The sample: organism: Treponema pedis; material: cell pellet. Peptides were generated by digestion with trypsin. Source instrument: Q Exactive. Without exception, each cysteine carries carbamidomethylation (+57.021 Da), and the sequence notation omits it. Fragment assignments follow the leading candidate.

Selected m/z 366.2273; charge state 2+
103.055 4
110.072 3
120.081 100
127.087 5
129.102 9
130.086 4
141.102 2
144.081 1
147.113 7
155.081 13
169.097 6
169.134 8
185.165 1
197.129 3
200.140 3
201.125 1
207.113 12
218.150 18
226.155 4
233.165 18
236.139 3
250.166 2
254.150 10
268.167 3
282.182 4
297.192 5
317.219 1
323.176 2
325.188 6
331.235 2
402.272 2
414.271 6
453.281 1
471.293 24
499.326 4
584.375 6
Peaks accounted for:
F immonium: 120.08
internal GP-CO: 127.09
y1-H2O: 129.10
y1-NH3: 130.09
y1: 147.11
internal GP: 155.08
internal PV-CO: 169.13
internal PV: 197.13
y2-H2O: 200.14
y2-NH3: 201.13
y2: 218.15
a2: 233.17
internal GPV: 254.15
internal LGP: 268.17
y3: 317.22
internal GPVA: 325.19
y4: 414.27
y5: 471.29
y6: 584.38
Sequence: FLGPVAK
Assignment confidence: high
Not ruled out: -
Formula: C36H58N8O8
Explained intensity: 81%
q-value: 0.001
Protein match: Arginine/agmatine antiporter (TPE_1542, S5ZN68)
Neutral mass: 730.440 Da
Residues whose order the peaks leave open: none